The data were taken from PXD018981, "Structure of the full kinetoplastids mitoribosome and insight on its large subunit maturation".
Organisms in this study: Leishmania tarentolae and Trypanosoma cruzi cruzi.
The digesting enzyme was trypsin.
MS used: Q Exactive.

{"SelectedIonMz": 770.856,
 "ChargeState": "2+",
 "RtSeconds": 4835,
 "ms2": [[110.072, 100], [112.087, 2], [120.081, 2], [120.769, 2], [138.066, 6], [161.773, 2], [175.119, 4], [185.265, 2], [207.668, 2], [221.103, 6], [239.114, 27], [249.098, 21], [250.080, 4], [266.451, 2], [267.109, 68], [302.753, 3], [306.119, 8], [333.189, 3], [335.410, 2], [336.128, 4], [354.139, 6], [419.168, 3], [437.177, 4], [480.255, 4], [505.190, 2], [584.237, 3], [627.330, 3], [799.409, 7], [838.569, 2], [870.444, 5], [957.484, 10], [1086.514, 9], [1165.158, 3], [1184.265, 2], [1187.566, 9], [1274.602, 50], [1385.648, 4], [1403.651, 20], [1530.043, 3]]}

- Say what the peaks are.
  immonium H at 110.07, immonium R-17 at 112.09, immonium F at 120.08, y1 at 175.12, a2 at 239.11, b2-18 at 249.10, b2 at 267.11, y3 at 333.19, b3-18 at 336.13, b3 at 354.14, b4-18 at 437.18, y4 at 480.26, b5 at 584.24, y5 at 627.33, y7 at 799.41, y8 at 870.44, y9 at 957.48, y10 at 1086.51, y11 at 1187.57, y12 at 1274.60, y13-18 at 1385.65, y13 at 1403.65

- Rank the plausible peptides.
  HESTESATAFFASR
Est. probability: 99%
Runners-up: nothing close

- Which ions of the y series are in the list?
  y1, y3, y4, y5, y7, y8, y9, y10, y11, y12 and y13.

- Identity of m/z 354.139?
  The peak at m/z 354.139 is assigned to b3, which represents the first 3 residues (HES), charge 1+.

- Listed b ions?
  b2, b3 and b5.

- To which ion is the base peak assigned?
  Peak at m/z 110.072, assigned immonium H: the immonium ion of histidine.